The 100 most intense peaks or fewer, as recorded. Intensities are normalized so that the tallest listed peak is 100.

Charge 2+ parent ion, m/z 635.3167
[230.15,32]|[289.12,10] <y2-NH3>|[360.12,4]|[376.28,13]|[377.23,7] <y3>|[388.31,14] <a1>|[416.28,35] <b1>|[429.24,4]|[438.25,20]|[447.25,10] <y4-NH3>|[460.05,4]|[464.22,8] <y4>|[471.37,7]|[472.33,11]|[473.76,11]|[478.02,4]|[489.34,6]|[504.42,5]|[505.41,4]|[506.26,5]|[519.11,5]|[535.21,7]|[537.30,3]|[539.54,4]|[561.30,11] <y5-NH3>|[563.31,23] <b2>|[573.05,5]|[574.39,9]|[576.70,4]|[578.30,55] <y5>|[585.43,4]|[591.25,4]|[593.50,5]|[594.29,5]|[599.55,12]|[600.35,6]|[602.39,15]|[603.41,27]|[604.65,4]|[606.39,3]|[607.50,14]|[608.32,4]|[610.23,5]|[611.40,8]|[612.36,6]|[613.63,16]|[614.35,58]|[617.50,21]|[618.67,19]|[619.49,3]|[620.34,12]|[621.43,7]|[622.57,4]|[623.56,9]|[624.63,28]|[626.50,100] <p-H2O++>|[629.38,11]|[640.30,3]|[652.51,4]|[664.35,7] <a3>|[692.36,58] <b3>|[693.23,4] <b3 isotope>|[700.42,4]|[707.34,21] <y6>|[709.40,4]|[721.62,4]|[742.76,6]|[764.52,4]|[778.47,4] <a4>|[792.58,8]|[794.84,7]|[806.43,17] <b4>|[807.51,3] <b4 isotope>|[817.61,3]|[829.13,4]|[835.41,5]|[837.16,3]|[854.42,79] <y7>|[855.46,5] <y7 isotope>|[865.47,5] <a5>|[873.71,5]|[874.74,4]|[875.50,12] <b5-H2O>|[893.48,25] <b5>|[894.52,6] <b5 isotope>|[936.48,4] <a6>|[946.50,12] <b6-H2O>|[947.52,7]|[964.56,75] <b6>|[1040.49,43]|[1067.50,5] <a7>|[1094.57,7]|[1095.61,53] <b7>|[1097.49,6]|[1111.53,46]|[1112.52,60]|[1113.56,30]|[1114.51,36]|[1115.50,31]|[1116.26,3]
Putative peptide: [+229.1629]-WFENSAMR
Confidence: secure, 99%
Other contenders: none close
Modified residues: a TMT 6/10/11-plex tag on the N-terminus; Formula: C54[13C]4H85N14[15N]O15S; Monoisotopic mass: 1268.6175 Da; Matched intensity: 45%; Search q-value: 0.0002; From protein: Intron Large complex component GCFC2 (GCFC2, P16383); Residues: 710-717; Protein's organism: Homo sapiens; Measured neutral mass: 1268.619 Da

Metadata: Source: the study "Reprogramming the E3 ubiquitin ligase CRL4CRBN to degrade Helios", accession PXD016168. Origin (species): Homo sapiens. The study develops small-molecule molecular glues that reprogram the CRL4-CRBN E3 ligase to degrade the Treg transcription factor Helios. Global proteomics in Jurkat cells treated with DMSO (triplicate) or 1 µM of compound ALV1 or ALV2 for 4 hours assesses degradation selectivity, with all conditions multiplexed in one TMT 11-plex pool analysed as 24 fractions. Conditions of this sample: run type: fraction series; strain: Jurkat; material: cells; health: T-cell acute lymphoblastic leukemia cell line; time: 4 hours; tmt channels: vehicle (DMSO) x3, ALV1 1 µM, ALV2 1 µM; fraction: 9. Proteins were subjected to digestion with trypsin. MS2 spectra: CID, acquired on Orbitrap Fusion Lumos. The fragment scans are low resolution (about ±0.5 m/z).